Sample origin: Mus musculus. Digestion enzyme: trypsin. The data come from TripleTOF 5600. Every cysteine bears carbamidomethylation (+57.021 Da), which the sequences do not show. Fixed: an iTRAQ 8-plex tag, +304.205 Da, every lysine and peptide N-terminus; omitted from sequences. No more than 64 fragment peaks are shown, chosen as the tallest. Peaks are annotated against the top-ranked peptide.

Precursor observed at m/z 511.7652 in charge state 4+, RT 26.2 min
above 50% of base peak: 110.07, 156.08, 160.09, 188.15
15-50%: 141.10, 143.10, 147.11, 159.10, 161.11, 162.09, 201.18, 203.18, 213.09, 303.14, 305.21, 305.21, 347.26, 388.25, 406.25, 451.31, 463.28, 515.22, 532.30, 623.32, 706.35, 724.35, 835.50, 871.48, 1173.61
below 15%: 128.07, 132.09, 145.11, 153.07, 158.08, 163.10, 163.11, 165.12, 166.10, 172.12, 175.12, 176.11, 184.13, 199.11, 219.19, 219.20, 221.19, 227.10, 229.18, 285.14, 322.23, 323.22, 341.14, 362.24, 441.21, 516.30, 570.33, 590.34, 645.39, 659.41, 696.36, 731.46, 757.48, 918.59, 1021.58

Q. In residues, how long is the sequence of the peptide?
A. Number of residues: 12.

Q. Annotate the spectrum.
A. 110.07: immonium H, 156.08: y(1), 303.14: y(2), 305.21: whole tag, 406.25: b(1), 463.28: b(2), 515.22: y(4), 623.32: b(3), 645.39: int. KPD, 696.36: a(4), 706.35: b(4)-H2O, 724.35: b(4), 871.48: int. PEKPD, 1173.61: y(7)

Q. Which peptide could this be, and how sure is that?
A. TGCTFPEKPDFH (confidence 99%)

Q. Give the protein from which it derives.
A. Adenosine kinase (Adk, P55264), residues 350 to 361.